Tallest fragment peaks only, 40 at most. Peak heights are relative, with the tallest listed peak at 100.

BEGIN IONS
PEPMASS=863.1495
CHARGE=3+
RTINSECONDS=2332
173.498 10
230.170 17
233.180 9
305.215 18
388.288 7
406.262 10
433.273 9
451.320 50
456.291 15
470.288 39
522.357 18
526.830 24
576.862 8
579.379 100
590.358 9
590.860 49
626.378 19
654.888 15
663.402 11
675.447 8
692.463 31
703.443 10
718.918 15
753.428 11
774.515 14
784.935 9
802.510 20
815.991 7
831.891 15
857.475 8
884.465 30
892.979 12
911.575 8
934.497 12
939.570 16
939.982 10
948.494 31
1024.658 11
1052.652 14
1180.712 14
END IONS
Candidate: [TMTpro]-REIVHIQAGQC[Carbamidomethyl]GNQIGAK[TMTpro] (prob. 50%); or [TMTpro]-REIVHLQAGQC[Carbamidomethyl]GNQIGAK[TMTpro] (prob. 50%)
These differ only by I and L, which have the same mass.
Interpreted peaks for the leading candidate:
  305.215 tag ion
  451.320 y1
  470.288 b5++
  522.357 y2
  526.830 b6++
  579.379 y3
  590.358 b2
  590.860 b7++
  626.378 b8++
  654.888 b9++
  675.447 a3
  692.463 y4
  703.443 b3
  718.918 b10++
  774.515 a4
  802.510 b4
  857.475 prec-NH3+++
  884.465 b13++
  911.575 a5
  934.497 y15-NH3++
  939.570 b5
  939.982 b14-NH3++
  948.494 b14++
  1024.658 a6
  1052.652 b6
  1180.712 b7

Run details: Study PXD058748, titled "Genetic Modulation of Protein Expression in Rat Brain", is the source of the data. Species of origin: Rattus norvegicus. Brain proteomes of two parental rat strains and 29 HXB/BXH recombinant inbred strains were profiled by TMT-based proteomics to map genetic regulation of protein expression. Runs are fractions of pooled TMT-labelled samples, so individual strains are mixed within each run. Sample conditions: material: whole brain. Digest: trypsin. Instrument: Orbitrap Fusion; fragmentation: HCD.